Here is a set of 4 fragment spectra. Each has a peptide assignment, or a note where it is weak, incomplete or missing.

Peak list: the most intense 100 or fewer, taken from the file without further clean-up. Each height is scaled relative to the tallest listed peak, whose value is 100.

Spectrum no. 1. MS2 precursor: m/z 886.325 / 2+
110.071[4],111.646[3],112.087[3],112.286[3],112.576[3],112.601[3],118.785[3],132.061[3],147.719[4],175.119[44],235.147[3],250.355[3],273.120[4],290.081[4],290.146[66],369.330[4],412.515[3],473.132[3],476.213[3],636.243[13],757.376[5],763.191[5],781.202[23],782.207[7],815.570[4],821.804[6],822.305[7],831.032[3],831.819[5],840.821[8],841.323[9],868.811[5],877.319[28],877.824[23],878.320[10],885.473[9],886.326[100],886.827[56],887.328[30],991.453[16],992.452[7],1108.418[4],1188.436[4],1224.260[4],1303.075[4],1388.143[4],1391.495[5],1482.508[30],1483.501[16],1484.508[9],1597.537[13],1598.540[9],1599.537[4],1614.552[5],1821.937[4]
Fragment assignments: 175.119 -> y_1 +R, 290.146 -> y_2 +D, 476.213 -> y_4 +AD, 636.243 -> y_5 +C[Carbamidomethyl], 991.453 -> y_8 +LLE, 821.804 -> y_13++, 290.081 -> b_2 +EC[Carbamidomethyl], 781.202 -> b_6, 1482.508 -> b_12, 1597.537 -> b_13 +D, 273.120 -> y_2-NH3, 763.191 -> b_6-H2O, 877.319 -> prec-H2O++, 886.326 -> prec++, 110.071 -> imm H, 112.087 -> imm R-NH3, 782.207 -> b_6 isotope, 822.305 -> y_13++ isotope, 877.824 -> prec-H2O++ isotope, 878.320 -> prec-H2O++ 2nd isotope, 886.827 -> prec++ isotope, 887.328 -> prec++ 2nd isotope, 992.452 -> y_8 isotope, 1483.501 -> b_12 isotope, 1484.508 -> b_12 2nd isotope, 1598.540 -> b_13 isotope, 1599.537 -> b_13 2nd isotope
Candidates, best first:
#1 EC[Carbamidomethyl]C[Carbamidomethyl]HGDLLEC[Carbamidomethyl]ADDR + a sodium ion in place of a proton (+21.982 Da) (site open) (very likely, 90%)

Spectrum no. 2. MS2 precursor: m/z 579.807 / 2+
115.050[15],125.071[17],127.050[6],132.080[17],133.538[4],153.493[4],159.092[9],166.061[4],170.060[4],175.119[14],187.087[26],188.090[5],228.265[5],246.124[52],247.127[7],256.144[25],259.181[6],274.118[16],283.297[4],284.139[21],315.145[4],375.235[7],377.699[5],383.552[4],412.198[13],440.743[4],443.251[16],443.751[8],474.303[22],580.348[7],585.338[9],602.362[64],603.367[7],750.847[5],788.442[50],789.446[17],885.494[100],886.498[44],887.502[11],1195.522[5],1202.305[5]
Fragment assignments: 175.119 -> y_1 +R, 375.235 -> y_3 +SL, 474.303 -> y_4 +V, 602.362 -> y_5 +Q, 788.442 -> y_6 +W, 885.494 -> y_7 +P, 443.251 -> y_7++, 274.118 -> b_2 +SW, 585.338 -> y_5-NH3, 246.124 -> a_2, 256.144 -> internal WP-CO, 284.139 -> internal WP, 315.145 -> internal WQ, 412.198 -> internal PWQ, 159.092 -> imm W, 247.127 -> a_2 isotope, 443.751 -> y_7++ isotope, 603.367 -> y_5 isotope, 789.446 -> y_6 isotope, 886.498 -> y_7 isotope, 887.502 -> y_7 2nd isotope
Candidates, best first:
#1 SWPWQVSLR (near certain, 99%)
Cleavage: one end was not made by the enzyme

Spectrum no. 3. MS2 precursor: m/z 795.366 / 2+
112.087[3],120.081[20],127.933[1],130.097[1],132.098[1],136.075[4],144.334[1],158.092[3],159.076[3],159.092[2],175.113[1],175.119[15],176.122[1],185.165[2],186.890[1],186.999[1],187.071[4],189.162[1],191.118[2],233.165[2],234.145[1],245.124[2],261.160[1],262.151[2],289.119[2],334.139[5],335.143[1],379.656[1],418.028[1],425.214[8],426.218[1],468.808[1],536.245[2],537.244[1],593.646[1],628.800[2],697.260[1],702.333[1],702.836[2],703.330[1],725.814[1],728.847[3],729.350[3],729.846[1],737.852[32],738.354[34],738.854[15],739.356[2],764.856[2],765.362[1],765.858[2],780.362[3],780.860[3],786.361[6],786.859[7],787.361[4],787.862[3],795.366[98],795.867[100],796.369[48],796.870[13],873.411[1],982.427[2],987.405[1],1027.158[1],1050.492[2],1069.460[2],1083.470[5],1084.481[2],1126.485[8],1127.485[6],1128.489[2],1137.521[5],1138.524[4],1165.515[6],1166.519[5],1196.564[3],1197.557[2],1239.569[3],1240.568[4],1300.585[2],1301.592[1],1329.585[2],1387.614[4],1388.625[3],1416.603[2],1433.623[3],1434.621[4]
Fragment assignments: 175.119 -> y_1 +R, 262.151 -> y_2 +S, 425.214 -> y_3 +Y, 628.800 -> y_10++, 702.333 -> y_11++ +F, 737.852 -> y_12++ +A, 187.071 -> b_2 +DA, 334.139 -> b_3 +F, 1165.515 -> b_10, 158.092 -> y_1-NH3, 245.124 -> y_2-NH3, 982.427 -> y_7-NH3, 1069.460 -> y_8-NH3, 1126.485 -> y_9-NH3, 1239.569 -> y_10-NH3, 728.847 -> y_12-H2O++, 159.076 -> a_2, 1137.521 -> a_10, 786.361 -> prec-H2O++, 786.859 -> prec-NH3++, 795.366 -> prec++, 233.165 -> internal FL-CO, 261.160 -> internal FL, 112.087 -> imm R-NH3, 120.081 -> imm F, 136.075 -> imm Y, 176.122 -> y_1 isotope, 335.143 -> b_3 isotope, 426.218 -> y_3 isotope, 702.836 -> y_11++ isotope, 729.350 -> y_12-H2O++ isotope, 729.846 -> y_12-H2O++ 2nd isotope, 738.354 -> y_12++ isotope, 738.854 -> y_12++ 2nd isotope, 739.356 -> y_12++ 3rd isotope, 787.361 -> prec-NH3++ isotope, 787.862 -> prec-NH3++ 2nd isotope, 795.867 -> prec++ isotope, 796.369 -> prec++ 2nd isotope, 796.870 -> prec++ 3rd isotope, 1127.485 -> y_9-NH3 isotope, 1128.489 -> y_9-NH3 2nd isotope, 1138.524 -> a_10 isotope, 1166.519 -> b_10 isotope, 1240.568 -> y_10-NH3 isotope
Candidates, best first:
#1 DAFLGSFLYEYSR + a sodium ion in place of a proton (+21.982 Da) (site open) (very likely, 90%)
Source protein: Albumin (ALB, P02769)

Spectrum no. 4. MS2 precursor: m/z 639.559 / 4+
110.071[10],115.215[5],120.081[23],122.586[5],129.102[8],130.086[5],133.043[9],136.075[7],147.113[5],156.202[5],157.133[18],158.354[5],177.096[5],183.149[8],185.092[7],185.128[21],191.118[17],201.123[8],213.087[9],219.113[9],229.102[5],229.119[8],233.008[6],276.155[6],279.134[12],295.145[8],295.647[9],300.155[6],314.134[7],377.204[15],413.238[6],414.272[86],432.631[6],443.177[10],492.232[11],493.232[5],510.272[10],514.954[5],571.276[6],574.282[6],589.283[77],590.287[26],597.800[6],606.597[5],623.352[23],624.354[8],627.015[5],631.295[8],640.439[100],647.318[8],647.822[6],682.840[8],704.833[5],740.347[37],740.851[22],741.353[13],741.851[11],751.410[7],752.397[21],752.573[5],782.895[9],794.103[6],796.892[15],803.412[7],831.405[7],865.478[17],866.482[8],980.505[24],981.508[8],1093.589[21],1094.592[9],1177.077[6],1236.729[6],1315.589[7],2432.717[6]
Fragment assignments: 147.113 -> y_1 +K, 276.155 -> y_2 +E, 377.204 -> y_3 +T, 492.232 -> y_4 +D, 589.283 -> y_5 +P, 295.145 -> y_5++, 803.412 -> y_7 +TL, 219.113 -> b_2 +AF, 647.318 -> b_10++, 682.840 -> b_11++ +A, 740.347 -> b_12++ +D, 796.892 -> b_13++ +I, 129.102 -> y_1-H2O, 130.086 -> y_1-NH3, 571.276 -> y_5-H2O, 191.118 -> a_2, 300.155 -> internal ADI, 314.134 -> internal PDT, 443.177 -> internal PDTE, 110.071 -> imm H, 120.081 -> imm F, 133.043 -> imm C(cam), 493.232 -> y_4 isotope, 590.287 -> y_5 isotope, 647.822 -> b_10++ isotope, 740.851 -> b_12++ isotope, 741.353 -> b_12++ 2nd isotope, 741.851 -> b_12++ 3rd isotope
Candidates, best first:
#1 AFDEKLFTFH[Carbamidomethyl]ADIC[Carbamidomethyl]TLPDTEK (long shot, 30%)
#2 AFD[Carbamidomethyl]EKLFTFHADIC[Carbamidomethyl]TLPDTEK (long shot, 15%)
#3 AFDEK[Carbamidomethyl]LFTFHADIC[Carbamidomethyl]TLPDTEK (long shot, 10%)
#4 AFDE[Carbamidomethyl]KLFTFHADIC[Carbamidomethyl]TLPDTEK (long shot, 10%)
Too few site-determining ions to place the modification firmly.

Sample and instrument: The sample derives from Homo sapiens. The study asks how silencing of the surface molecule CD99 changes the proteome of Ewing sarcoma cells and their extracellular vesicles. Stable CD99-silenced (shRNA) and scrambled-control TC-71 cells were compared by label-free proteomics. This deposit holds the vesicle runs: two variants, each with two biological replicates injected twice. The sample was digested using trypsin. Acquired on Q Exactive.